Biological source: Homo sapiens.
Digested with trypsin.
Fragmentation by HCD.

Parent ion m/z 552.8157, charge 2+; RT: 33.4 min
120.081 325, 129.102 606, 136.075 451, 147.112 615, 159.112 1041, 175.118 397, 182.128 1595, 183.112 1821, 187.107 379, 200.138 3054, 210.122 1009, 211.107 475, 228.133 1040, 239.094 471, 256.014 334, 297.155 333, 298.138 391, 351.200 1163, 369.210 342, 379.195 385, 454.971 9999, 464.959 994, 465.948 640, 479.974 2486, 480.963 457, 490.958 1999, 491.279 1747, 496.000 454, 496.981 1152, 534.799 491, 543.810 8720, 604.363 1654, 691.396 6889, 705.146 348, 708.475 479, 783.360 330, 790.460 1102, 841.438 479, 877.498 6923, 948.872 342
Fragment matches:
| m/z | ion |
|---|---|
| 147.112 | y_1 |
| 491.279 | y_5 |
| 604.363 | y_6 |
| 691.396 | y_7 |
| 790.460 | y_8 |
| 877.498 | y_9 |
| 228.133 | b_2 |
| 129.102 | y_1-H2O |
| 210.122 | b_2-H2O |
| 211.107 | b_2-NH3 |
| 297.155 | b_3-H2O |
| 298.138 | b_3-NH3 |
| 841.438 | b_9-H2O |
| 200.138 | a_2 |
| 543.810 | parent-H2O^2+ |
| 159.112 | int. VS-CO |
| 187.107 | int. VS |
Call: QVSVSISSAVK, probability 99%
Molecular formula: C47H85N13O17; Theoretical neutral mass: 1103.6186 Da; Mass error: -1.6 ppm; Matched intensity: 57%; Bonds covered: 6 of 10; Protein match: G-protein coupled receptor 183 (GPR183, P32249); Residues: 326-336; Taxon: Homo sapiens; Neutral mass: 1103.617 Da; Stretches of unproven order: Q1-V2, S7-V10